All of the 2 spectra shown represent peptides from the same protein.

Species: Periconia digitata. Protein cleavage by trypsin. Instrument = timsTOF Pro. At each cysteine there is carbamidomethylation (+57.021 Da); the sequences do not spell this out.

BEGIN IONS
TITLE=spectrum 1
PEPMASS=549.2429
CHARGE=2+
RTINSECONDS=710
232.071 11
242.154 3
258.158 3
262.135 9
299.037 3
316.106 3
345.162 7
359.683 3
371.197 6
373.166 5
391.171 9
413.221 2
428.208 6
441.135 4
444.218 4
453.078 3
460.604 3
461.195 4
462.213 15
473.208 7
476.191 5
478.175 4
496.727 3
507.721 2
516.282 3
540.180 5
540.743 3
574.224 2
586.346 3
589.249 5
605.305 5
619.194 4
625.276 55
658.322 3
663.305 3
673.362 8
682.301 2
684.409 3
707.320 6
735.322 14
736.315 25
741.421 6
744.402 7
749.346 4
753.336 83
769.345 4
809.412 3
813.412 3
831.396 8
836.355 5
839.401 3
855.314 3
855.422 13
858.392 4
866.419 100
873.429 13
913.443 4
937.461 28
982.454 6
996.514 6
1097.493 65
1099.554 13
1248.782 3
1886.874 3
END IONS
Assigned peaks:
b2 232.07
y2 262.14
b3 345.16
y3-H2O 373.17
y4 462.21
b4 473.21
precursor-NH3++ 540.74
y5 625.28
b6 707.32
y6-H2O 735.32
y6-NH3 736.32
y6 753.34
b7 836.36
y7 866.42
y8 937.46
Rank 1: CAIQYAEDK (secure, 99%)

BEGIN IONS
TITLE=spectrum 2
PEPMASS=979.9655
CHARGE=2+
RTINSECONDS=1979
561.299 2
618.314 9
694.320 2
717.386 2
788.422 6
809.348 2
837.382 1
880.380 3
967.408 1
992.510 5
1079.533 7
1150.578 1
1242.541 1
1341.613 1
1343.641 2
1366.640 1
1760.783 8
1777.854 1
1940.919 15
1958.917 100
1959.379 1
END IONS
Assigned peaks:
y5 561.30
y6 618.31
b6 694.32
y7 717.39
y8 788.42
b7 809.35
y16++ 837.38
b8 880.38
b9 967.41
y10 992.51
y11 1079.53
y12 1150.58
b12 1242.54
b13 1341.61
y14 1366.64
y17 1760.78
precursor 1958.92
Rank 1: VVSCFTDASGFAVGSIEGR (secure, 99%)

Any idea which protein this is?
Poly(A)+ RNA export protein (PDIGIT_LOCUS11850, A0A9W4UM52).

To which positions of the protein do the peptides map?
VVSCFTDASGFAVGSIEGR (223-241), CAIQYAEDK (242-250).

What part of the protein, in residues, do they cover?
8% (28 of 373 residues).